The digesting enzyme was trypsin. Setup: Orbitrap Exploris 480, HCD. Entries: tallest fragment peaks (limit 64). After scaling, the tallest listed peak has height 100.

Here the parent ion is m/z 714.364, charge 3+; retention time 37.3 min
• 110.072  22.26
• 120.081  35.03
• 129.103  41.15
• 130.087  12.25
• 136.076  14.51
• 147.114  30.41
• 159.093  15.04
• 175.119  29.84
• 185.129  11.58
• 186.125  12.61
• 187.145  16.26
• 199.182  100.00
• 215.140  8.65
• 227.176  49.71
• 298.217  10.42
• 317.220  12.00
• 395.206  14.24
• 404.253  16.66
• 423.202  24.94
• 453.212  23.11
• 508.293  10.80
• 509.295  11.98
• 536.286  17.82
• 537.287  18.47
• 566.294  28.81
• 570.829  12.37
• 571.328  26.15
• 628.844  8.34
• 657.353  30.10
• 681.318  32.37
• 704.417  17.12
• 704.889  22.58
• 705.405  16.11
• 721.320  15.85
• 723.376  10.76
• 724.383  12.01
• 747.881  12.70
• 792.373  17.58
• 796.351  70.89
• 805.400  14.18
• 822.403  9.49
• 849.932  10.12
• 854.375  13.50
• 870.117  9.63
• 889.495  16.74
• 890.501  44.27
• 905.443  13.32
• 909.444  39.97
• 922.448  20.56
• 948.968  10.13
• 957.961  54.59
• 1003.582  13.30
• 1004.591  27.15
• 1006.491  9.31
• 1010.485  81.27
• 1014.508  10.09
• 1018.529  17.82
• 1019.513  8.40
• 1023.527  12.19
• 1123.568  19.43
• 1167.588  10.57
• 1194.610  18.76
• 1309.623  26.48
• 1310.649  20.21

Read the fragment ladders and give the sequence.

With a charge of 3+, the precursor at m/z 714.364 amounts to 2140.070 Da as a neutral molecule.

Take water plus a proton (19.018) as the start and read the y series from the C-terminus:
y1 175.119: +156.101 = R
y3 453.212: +278.093 = perhaps D + Y, or F + M, or M + M(+15.99) (order unknown)
y4 566.294: +113.082 = L/I
y5 681.318: +115.024 = D
y6 796.351: +115.033 = D
y7 909.444: +113.093 = L/I
y8 1010.485: +101.041 = T
y9 1123.568: +113.083 = L/I
y10 1194.610: +71.042 = A
y11 1309.623: +115.013 = D
Subtracting the last y ion from MH+: 831.45 = a stretch of undetermined residues

b ladder from the N-terminus, baseline proton = 1.007:
b2 227.176: +226.169 = possibly L/I + L/I
b3 298.217: +71.041 = A
b(n) 1018.529: +720.312 = a stretch of undetermined residues

From b 298.217, y 1309.623 and the neutral mass: 534.24 = a stretch of undetermined residues

The steps fix <gap 226.169>A<gap 534.24>DALTLDDL<gap 278.093>R, where a mass stands for residues that they leave open. L is written for L/I.

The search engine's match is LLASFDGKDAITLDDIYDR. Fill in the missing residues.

226.169 Da is LL, whose residues add up to 226.168.
534.24 Da is SFDGK, whose residues add up to 534.244.
278.093 Da is YD, whose residues add up to 278.090.
The whole peptide comes to 2140.069 Da, against 2140.070 measured.

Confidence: 90%
Annotated peaks: 175.119 (y_1), 453.212 (y_3), 566.294 (y_4), 681.318 (y_5), 796.351 (y_6), 909.444 (y_7), 1010.485 (y_8), 1123.568 (y_9), 1194.610 (y_10), 1309.623 (y_11), 747.881 (y_13²⁺), 805.400 (y_14²⁺), 922.448 (y_16²⁺), 957.961 (y_17²⁺), 1014.508 (y_18²⁺), 227.176 (b_2), 298.217 (b_3), 1018.529 (b_10), 948.968 (y_17-H2O²⁺), 199.182 (a_2), 185.129 (int LA), 186.125 (int GK), 187.145 (int IT-CO), 215.140 (int IT), 120.081 (F immonium), 136.076 (Y immonium)
Likely co-fragmented peptide: IGDHIWWISGLK [z=2] - 147.114 (y_1), 317.220 (y_3), 404.253 (y_4), 423.202 (b_4), 536.286 (b_5), 889.495 (y_7)